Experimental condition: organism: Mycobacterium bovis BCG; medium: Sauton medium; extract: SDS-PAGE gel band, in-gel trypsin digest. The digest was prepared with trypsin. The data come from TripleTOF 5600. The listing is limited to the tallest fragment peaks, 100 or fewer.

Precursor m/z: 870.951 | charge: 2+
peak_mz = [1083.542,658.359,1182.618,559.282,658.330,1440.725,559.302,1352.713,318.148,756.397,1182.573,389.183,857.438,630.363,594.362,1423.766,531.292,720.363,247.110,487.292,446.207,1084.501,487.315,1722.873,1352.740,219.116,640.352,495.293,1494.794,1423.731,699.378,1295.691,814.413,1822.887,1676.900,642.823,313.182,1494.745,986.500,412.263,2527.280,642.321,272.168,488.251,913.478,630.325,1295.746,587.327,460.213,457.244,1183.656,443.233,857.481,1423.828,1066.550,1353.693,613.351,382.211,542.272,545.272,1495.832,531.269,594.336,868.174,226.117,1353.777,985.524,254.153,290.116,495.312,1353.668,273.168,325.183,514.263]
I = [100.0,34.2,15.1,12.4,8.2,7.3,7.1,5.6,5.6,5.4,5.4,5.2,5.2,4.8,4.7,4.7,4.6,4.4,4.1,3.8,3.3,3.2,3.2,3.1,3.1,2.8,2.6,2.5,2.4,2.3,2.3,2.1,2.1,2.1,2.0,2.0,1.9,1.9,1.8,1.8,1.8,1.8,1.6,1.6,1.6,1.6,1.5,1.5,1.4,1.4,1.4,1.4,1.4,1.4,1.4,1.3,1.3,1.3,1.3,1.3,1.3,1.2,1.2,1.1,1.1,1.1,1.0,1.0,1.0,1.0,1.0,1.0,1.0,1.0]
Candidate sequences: {"M[+15.9949]VAAGLVPETGPDALQR": 0.99}
Chemical formula: C74H125N21O25S
Calculated monoisotopic mass: 1739.8876 Da
Matched intensity: 72%
Backbone bonds with an ion: 11 of 16
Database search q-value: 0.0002
Order not shown by the fragments: M1-V2, P12-D13, A14-R17
Annotated peaks: 219.116 -> a2; 247.110 -> b2; 254.153 -> b3-CH4SO; 313.182 -> int. ALQ; 318.148 -> b3; 325.183 -> b4-CH4SO; 382.211 -> b5-CH4SO; 389.183 -> b4; 446.207 -> b5; 487.292 -> y4; 495.293 -> b6-CH4SO; 531.292 -> a6; 542.272 -> y10++; 559.282 -> b6; 594.362 -> b7-CH4SO; 630.363 -> a7; 640.352 -> b7-H2O; 658.359 -> b7; 699.378 -> y6; 756.397 -> y7; 857.438 -> y8; 985.524 -> b10; 986.500 -> y9; 1083.542 -> y10; 1182.618 -> y11; 1295.691 -> y12; 1352.713 -> y13; 1353.693 -> y13 isotope; 1423.766 -> y14; 1494.794 -> y15